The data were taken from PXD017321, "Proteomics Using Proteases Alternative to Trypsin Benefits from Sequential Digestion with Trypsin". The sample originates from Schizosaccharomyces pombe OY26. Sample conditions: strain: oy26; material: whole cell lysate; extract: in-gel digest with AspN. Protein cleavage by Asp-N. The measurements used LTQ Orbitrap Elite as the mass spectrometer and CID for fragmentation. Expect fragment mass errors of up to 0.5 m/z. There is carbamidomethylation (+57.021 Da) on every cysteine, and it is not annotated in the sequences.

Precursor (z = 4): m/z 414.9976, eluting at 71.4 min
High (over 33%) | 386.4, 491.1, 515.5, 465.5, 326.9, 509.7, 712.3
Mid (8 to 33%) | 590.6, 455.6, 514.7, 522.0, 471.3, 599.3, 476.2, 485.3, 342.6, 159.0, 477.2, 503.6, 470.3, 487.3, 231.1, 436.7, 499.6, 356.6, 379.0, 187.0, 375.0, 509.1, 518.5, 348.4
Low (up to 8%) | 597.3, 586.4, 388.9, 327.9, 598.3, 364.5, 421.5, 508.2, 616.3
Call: DAYKHLLSIEKKVL - confident
PTMs: none
Chemical formula: C77H129N19O21
Monoisotopic mass: 1655.9610 Da
Precursor error: +0.2 ppm
Intensity explained: 35%
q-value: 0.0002
Protein match: N-terminal acetyltransferase A complex subunit nat1 (nat1, O74985)
Taxon: Schizosaccharomyces pombe
Stretches of unproven order: D1-A2, Y3-K4, S8-I9
Labelled peaks:
| m/z | ion |
|---|---|
| 159.0 | a2 |
| 187.0 | b2 |
| 231.1 | y2 |
| 421.5 | b7 2+ |
| 465.5 | y8 2+ |
| 487.3 | y4 |
| 491.1 | y12 3+ |
| 509.7 | b13 3+ |
| 522.0 | y9 2+ |
| 590.6 | y10 2+ |
| 597.3 | b5-H2O |
| 616.3 | y5 |